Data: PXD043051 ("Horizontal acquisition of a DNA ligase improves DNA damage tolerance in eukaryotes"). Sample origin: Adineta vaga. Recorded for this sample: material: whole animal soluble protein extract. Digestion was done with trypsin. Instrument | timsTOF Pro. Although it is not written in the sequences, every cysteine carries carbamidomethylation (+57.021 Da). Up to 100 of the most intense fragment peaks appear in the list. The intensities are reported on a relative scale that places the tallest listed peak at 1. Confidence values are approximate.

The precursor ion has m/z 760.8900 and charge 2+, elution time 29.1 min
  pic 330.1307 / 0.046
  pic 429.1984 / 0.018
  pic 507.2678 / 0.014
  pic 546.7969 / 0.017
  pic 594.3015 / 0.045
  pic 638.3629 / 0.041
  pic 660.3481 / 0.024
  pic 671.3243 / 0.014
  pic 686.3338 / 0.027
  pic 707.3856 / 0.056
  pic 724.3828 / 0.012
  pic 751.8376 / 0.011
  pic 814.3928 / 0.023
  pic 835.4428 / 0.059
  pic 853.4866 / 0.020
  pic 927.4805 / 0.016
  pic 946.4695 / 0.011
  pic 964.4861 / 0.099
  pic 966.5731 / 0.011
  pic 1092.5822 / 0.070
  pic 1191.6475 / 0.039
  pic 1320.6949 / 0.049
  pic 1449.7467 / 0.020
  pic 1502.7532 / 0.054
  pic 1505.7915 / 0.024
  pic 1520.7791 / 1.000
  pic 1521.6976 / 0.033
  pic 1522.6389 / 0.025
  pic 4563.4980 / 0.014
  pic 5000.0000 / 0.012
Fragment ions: b3 at 330.1307, b4 at 429.1984, y4 at 507.2678, y9^2 at 546.7969, y5 at 594.3015, b6 at 686.3338, y6 at 707.3856, b7 at 814.3928, y7 at 835.4428, b8 at 927.4805, y8-H2O at 946.4695, y8 at 964.4861, y9 at 1092.5822, y10 at 1191.6475, y11 at 1320.6949, y12 at 1449.7467, precursor at 1520.7791
Call: AEEVKEQLSGFQR - 0.99
Error: +1.6 ppm
Matched intensity: 85%
Bonds covered: 9 of 12
Measured neutral mass: 1519.765 Da